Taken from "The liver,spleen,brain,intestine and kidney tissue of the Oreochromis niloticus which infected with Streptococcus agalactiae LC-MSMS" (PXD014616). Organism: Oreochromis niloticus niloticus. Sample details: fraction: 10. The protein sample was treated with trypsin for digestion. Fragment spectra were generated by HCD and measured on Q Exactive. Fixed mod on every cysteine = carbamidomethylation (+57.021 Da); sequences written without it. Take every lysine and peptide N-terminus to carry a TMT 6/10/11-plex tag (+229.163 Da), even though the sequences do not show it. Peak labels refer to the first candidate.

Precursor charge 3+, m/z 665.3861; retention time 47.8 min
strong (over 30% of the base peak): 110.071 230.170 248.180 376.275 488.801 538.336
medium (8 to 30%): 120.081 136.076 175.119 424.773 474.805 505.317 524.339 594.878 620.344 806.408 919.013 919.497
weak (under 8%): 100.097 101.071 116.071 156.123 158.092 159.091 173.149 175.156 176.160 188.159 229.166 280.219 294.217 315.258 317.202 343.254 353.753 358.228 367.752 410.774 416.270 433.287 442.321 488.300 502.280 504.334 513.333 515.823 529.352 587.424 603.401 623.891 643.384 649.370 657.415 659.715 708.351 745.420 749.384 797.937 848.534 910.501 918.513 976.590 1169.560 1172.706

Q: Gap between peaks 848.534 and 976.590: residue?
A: The distance between the peaks is 128.056, which fits the residue mass of glutamine (Q), 128.059.

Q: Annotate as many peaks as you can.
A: 376.28: y(1) +K, 505.32: y(2) +E, 620.34: y(3) +D, 749.38: y(4) +E, 806.41: y(5) +G, 919.50: y(6) +L, 587.42: b(1) +K, 294.22: b(1)^2, 367.75: b(2)^2 +F, 848.53: b(3) +N, 424.77: b(3)^2, 976.59: b(4) +Q, 488.80: b(4)^2, 538.34: b(5)^2 +V, 594.88: b(6)^2 +L, 745.42: b(9)^2 +GED, 659.72: p-17^3, 101.07: imm(Q), 120.08: imm(F), 230.17: whole tag

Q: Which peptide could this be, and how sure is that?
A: KFNQVLGEDEK [confident, 99%]

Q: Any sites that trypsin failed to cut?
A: The chain stayed uncut after K1, which makes 1.

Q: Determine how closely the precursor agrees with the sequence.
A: The m/z should be 665.3890 in theory, so the error is -4.4 ppm.